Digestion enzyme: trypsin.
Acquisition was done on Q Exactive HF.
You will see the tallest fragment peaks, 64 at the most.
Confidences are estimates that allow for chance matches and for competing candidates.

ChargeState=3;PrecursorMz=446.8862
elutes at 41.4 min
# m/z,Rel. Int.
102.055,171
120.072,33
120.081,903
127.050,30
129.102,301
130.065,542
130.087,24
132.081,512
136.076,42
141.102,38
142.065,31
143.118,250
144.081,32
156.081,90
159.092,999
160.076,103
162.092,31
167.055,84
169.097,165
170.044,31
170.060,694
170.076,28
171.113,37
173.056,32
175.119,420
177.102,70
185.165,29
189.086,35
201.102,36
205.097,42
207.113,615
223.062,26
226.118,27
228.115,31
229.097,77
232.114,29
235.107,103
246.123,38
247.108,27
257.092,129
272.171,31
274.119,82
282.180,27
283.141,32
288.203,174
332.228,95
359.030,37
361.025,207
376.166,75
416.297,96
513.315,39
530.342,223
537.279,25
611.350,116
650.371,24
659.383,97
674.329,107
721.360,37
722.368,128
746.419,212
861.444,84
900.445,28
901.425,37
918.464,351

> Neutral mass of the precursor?
Result 1337.637 Da; calc: (m/z − 1.00728) × 3.

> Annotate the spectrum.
{"175.12": "y1+", "288.20": "y2+", "416.30": "y3+", "530.34": "y4+", "659.38": "y5+", "746.42": "y6+", "861.44": "y7+", "918.46": "y8+", "274.12": "b2+", "513.32": "y4-NH3+", "246.12": "a2+", "173.06": "int(GD)", "177.10": "int(FG-CO)", "205.10": "int(FG)", "207.11": "int(SF-CO)", "235.11": "int(SF)", "102.06": "imm E", "120.08": "imm F", "159.09": "imm W"}

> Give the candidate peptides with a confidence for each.
1) WSFGDSENKLR | 99%

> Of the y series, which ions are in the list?
y1, y2, y3, y4, y5, y6, y7 and y8.

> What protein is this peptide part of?
NADP-specific glutamate dehydrogenase (gdhA, A0ACD4B3I3, Microbacterium maritypicum), residues 401 to 411.